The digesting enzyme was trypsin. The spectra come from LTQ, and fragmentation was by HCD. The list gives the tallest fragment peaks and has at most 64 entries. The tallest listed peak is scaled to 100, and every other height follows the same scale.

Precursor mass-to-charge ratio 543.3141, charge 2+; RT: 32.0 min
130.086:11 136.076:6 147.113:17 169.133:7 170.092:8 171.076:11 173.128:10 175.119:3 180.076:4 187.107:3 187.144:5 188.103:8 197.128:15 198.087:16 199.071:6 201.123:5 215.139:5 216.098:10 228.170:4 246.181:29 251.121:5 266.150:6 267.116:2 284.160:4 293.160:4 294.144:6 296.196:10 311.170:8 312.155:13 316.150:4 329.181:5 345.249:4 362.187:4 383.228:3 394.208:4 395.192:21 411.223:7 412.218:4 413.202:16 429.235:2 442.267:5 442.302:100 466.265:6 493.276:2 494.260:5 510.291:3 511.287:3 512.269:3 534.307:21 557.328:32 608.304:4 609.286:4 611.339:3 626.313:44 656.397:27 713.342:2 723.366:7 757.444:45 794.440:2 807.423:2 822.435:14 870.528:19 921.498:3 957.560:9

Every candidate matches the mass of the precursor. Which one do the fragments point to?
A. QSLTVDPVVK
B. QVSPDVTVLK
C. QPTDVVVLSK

QSLTVDPVVK, option A. Count the b and y ions that match: 11 for A, 4 for B and 2 for C.

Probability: 99%
Ion assignments: y4 = 442.302, y7 = 757.444, b6-H2O = 626.313, y5 = 557.328, y2 = 246.181, y6 = 656.397, precursor-H2O++ = 534.307, y8 = 870.528, y1 = 147.113, b2-H2O = 198.087, b4-NH3 = 413.202, int PV = 197.128, b8-H2O = 822.435, b3-NH3 = 312.155, y1-NH3 = 130.086, int SL-CO = 173.128, b2 = 216.098, int PVV = 296.196, y9 = 957.560, b3-H2O = 311.170, a2 = 188.103, int VDPV = 411.223, b7-H2O = 723.366, int PV-CO = 169.133, b2-NH3 = 199.071, int LT = 215.139, b3 = 329.181, int LT-CO = 187.144, int SL = 201.123, b4-H2O = 412.218, int TVD = 316.150, y2-H2O = 228.170, y3 = 345.249, b5-H2O = 511.287, b5-NH3 = 512.269, b9-H2O = 921.498, int LTVD = 429.235